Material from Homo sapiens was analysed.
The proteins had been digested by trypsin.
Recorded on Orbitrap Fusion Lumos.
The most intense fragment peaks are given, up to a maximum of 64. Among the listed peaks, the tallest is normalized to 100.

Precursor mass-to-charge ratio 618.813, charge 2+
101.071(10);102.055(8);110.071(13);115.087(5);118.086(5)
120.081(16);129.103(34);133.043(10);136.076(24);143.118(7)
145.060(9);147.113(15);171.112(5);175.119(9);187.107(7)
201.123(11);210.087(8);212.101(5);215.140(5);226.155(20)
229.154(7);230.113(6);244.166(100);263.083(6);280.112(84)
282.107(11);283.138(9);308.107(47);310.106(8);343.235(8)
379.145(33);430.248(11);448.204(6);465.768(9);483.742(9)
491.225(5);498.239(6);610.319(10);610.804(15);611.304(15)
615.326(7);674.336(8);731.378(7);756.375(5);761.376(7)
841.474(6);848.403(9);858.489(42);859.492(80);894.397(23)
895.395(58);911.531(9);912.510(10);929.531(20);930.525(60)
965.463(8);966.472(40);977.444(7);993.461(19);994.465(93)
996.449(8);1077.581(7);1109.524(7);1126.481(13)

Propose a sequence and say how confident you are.
C[Carbamidomethyl]FAPFRDVPK
P(correct): 95%

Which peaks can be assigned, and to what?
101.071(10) none;102.055(8) none;110.071(13) none;115.087(5) none;118.086(5) none
120.081(16) immonium F;129.103(34) y1-H2O;133.043(10) a1;136.076(24) none;143.118(7) none
145.060(9) none;147.113(15) y1;171.112(5) none;175.119(9) none;187.107(7) none
201.123(11) none;210.087(8) none;212.101(5) none;215.140(5) none;226.155(20) y2-H2O
229.154(7) none;230.113(6) none;244.166(100) y2;263.083(6) none;280.112(84) a2
282.107(11) none;283.138(9) none;308.107(47) b2;310.106(8) none;343.235(8) y3
379.145(33) b3;430.248(11) none;448.204(6) none;465.768(9) none;483.742(9) none
491.225(5) none;498.239(6) none;610.319(10) none;610.804(15) none;611.304(15) none
615.326(7) internal-PFRDV;674.336(8) none;731.378(7) none;756.375(5) none;761.376(7) none
841.474(6) none;848.403(9) none;858.489(42) y7;859.492(80) none;894.397(23) b7
895.395(58) none;911.531(9) none;912.510(10) none;929.531(20) y8;930.525(60) none
965.463(8) a8;966.472(40) none;977.444(7) none;993.461(19) b8;994.465(93) none
996.449(8) none;1077.581(7) none;1109.524(7) none;1126.481(13) none

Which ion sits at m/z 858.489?
At m/z 858.489: y7, corresponding to the last 7 residues (PFRDVPK), charge 1+.

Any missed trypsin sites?
1 (after R6).

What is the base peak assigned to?
What appears at m/z 244.166 is y2, namely the last 2 residues (PK), charge 1+.